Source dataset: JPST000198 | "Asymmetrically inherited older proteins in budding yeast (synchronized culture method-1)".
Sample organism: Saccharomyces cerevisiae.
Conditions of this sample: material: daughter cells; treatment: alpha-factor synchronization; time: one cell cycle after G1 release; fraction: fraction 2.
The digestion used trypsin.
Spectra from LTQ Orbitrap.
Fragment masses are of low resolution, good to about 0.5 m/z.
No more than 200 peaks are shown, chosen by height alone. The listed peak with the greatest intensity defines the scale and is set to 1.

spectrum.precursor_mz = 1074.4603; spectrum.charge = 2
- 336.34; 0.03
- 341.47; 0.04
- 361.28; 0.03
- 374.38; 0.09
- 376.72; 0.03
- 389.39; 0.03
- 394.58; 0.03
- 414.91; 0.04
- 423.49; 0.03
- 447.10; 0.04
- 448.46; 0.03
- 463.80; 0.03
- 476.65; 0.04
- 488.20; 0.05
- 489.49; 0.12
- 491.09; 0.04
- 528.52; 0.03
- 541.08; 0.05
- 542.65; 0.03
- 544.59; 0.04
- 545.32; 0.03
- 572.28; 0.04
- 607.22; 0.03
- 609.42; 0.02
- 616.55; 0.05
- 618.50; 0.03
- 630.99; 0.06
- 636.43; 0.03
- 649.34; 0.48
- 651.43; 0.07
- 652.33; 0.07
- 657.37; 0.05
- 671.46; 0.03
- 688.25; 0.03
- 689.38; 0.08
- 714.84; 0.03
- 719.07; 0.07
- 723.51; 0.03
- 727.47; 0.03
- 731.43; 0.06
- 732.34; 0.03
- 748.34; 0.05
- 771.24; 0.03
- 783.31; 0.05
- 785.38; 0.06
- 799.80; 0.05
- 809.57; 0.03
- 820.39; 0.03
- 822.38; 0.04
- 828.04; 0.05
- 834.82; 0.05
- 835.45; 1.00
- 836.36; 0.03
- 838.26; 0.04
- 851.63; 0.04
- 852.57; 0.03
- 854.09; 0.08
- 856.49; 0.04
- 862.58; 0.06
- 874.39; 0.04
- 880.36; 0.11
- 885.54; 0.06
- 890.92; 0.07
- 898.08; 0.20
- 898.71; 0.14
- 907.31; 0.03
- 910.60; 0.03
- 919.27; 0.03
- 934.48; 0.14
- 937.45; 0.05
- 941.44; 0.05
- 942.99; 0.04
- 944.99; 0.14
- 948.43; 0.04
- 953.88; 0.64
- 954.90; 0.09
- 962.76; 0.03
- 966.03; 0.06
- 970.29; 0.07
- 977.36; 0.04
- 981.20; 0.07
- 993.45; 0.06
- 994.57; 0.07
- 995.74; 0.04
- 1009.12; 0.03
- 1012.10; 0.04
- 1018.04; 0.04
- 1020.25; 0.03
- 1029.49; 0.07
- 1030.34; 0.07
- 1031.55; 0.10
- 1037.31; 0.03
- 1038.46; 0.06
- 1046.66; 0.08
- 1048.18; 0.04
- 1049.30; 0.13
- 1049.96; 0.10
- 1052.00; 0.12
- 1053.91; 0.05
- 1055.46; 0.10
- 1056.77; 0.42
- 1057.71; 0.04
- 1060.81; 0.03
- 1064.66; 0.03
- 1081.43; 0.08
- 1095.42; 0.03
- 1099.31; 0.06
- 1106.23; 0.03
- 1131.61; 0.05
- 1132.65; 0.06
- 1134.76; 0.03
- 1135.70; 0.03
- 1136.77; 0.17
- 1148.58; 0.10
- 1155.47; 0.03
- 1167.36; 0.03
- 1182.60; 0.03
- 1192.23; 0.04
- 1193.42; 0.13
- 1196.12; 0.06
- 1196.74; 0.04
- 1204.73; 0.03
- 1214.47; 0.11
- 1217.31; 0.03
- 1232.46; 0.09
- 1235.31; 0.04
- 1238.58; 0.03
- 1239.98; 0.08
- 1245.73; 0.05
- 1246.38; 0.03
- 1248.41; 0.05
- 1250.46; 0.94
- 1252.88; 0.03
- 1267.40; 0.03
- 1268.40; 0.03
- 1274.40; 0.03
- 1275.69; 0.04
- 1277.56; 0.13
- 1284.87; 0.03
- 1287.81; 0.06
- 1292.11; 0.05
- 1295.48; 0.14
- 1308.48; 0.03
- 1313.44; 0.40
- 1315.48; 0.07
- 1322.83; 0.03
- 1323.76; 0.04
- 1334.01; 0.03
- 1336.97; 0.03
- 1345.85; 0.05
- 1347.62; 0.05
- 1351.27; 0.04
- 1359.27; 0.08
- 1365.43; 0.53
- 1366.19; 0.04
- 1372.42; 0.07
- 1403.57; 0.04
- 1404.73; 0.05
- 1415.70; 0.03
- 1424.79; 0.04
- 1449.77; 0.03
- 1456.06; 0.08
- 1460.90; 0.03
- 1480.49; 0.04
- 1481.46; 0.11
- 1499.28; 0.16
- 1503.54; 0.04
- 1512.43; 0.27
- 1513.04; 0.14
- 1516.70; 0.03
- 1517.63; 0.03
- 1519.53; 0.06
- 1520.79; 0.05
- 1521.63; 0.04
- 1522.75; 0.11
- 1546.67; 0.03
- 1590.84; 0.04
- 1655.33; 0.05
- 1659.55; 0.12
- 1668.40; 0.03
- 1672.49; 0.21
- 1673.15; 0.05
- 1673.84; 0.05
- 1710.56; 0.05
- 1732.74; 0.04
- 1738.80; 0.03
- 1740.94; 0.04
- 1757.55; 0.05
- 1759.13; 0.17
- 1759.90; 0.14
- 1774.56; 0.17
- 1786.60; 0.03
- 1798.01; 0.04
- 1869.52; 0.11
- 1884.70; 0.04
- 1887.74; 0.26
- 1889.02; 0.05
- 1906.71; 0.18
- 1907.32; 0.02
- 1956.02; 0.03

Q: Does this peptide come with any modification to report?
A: Yes: carbamidomethylation on C5 and carbamidomethylation on C14.

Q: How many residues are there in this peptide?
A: The peptide is 19 residues long.

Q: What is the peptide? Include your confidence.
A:
1. IQFSC[+57.0215]FDGGSDVWC[+57.0215]DIGGK [99%]

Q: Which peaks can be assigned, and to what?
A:
y4: 374.38
y6: 649.34
y7: 835.45
y8: 934.48
y9: 1049.30
y11: 1193.42
y12: 1250.46
y13: 1365.43
y14: 1512.43
y15: 1672.49
y17: 1906.71
y17²⁺: 953.88
b6: 783.31
b7: 898.08
b10: 1099.31
b11: 1214.47
b12: 1313.44
b14: 1659.55
b15: 1774.56
b16: 1887.74
y12-H2O: 1232.46
y17-H2O²⁺: 944.99
b10-H2O: 1081.43
b12-H2O: 1295.48
b13-H2O: 1481.46
b15-NH3: 1757.55
b16-H2O: 1869.52
b7-H2O or y16²⁺: 880.36
y7 M+1: 836.36

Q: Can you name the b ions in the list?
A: b6, b7, b10, b11, b12, b14, b15 and b16.

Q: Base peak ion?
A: m/z 835.45 is identified as y7, representing the last 7 residues (WCDIGGK), charge 1+.

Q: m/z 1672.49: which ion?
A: The ion at m/z 1672.49 is y15, corresponding to the last 15 residues (CFDGGSDVWCDIGGK), charge 1+.